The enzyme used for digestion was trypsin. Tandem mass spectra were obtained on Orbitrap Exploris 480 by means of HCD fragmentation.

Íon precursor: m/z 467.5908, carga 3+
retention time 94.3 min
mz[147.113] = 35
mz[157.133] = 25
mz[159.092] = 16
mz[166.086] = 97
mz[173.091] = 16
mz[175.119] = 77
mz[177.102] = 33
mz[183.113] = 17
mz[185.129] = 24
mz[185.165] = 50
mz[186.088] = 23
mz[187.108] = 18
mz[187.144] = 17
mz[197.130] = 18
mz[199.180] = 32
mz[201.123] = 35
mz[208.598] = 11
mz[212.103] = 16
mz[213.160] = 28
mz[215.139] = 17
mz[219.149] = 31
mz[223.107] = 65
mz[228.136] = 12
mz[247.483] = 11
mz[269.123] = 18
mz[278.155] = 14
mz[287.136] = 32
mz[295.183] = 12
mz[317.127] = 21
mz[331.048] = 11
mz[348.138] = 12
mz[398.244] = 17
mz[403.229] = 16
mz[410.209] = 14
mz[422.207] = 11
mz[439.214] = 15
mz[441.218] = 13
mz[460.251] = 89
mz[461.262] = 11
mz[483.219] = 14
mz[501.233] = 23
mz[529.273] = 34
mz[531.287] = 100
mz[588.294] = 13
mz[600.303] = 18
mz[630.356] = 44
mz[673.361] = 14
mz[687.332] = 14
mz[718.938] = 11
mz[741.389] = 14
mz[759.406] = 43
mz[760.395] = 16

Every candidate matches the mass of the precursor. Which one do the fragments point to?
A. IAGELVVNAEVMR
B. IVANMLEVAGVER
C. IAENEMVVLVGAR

B, sequence IVANMLEVAGVER.

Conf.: 0.99
Fragment assignments: y5 531.287 | y4 460.251 | y1 175.119 | a2 185.165 | y6 630.356 | y7 759.406 | b5 529.273 | y2-NH3 287.136 | b2 213.160 | internal ANM 317.127 | b4 398.244 | y3 403.229 | y7-H2O 741.389